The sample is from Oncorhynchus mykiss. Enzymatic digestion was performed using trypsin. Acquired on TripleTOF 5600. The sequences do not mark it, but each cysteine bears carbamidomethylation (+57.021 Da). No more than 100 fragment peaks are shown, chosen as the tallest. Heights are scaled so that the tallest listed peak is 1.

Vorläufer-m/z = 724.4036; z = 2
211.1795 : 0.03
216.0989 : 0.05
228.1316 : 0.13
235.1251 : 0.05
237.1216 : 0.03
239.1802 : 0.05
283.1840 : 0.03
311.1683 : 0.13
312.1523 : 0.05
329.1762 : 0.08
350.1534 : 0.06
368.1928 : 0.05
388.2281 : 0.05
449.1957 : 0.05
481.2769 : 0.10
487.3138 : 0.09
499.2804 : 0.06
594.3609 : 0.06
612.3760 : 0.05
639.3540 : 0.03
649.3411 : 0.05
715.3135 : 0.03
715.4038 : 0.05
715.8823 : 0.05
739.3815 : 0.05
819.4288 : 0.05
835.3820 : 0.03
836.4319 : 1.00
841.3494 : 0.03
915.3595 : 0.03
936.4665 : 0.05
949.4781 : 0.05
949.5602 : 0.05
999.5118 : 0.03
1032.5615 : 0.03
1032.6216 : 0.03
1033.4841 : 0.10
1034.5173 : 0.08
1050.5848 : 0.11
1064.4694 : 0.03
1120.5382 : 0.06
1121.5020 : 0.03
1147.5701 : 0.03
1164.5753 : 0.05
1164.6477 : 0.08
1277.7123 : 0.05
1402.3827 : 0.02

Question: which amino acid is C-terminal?
R, that is, arginine.

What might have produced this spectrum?
AVINTIPHDVVNR (0.99)

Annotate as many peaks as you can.
216.0989 NT internal | 388.2281 y(3) | 481.2769 b(5)-H2O | 499.2804 b(5) | 594.3609 b(6)-H2O | 612.3760 b(6) | 639.3540 y(11)++ | 715.4038 prec-H2O++ | 715.8823 prec-NH3++ | 739.3815 y(6) | 836.4319 y(7) | 1032.5615 y(9)-H2O | 1050.5848 y(9) | 1147.5701 y(10)-NH3 | 1277.7123 y(11)

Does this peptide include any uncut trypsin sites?
Missed cleavages: none.

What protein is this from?
Trimethyllysine dioxygenase, mitochondrial (GSONMT00021189001, A0A060WTM1), residues 337 to 349.

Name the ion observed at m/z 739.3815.
Peak m/z 739.3815 -> y(6): the last 6 residues (HDVVNR), charge 1+.